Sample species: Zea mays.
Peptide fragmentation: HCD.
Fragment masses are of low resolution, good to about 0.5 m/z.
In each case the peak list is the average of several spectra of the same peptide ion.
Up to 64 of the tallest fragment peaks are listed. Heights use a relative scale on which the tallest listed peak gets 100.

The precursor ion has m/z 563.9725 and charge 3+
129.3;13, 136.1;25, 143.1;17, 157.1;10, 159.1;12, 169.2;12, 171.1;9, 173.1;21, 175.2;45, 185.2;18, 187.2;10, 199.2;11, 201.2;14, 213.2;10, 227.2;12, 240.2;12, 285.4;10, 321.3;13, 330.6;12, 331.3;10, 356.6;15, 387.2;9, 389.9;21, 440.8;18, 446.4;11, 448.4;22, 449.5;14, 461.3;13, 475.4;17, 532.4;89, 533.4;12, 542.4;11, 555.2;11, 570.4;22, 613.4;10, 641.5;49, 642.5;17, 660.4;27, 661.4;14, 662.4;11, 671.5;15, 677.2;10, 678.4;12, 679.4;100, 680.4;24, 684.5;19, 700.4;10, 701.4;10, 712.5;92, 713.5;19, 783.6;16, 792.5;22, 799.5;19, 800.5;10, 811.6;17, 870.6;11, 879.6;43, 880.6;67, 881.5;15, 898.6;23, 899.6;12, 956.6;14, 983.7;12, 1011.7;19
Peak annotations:
175.2 → y1
475.4 → y4
532.4 → y5
679.4 → y6
792.5 → y7
879.6 → y8
570.4 → b5
641.5 → b6
321.3 → b6(2+)
712.5 → b7
811.6 → b8
898.6 → b9
1011.7 → b10
387.2 → y3-NH3
880.6 → b9-H2O
129.3 → a1
542.4 → a5
613.4 → a6
684.5 → a7
533.4 → y5+i
642.5 → b6+i
680.4 → y6+i
713.5 → b7+i
881.5 → b9-H2O+i
899.6 → b9+i
Interpretation: RQTIAAAVSLFGANDR, probability 0.99
Modified residues: none
Chemical formula: C72H120N24O23
Theoretical neutral mass: 1688.8958 Da
Matched intensity: 59%
Residues the ladder does not order: R1-A5, A13-D15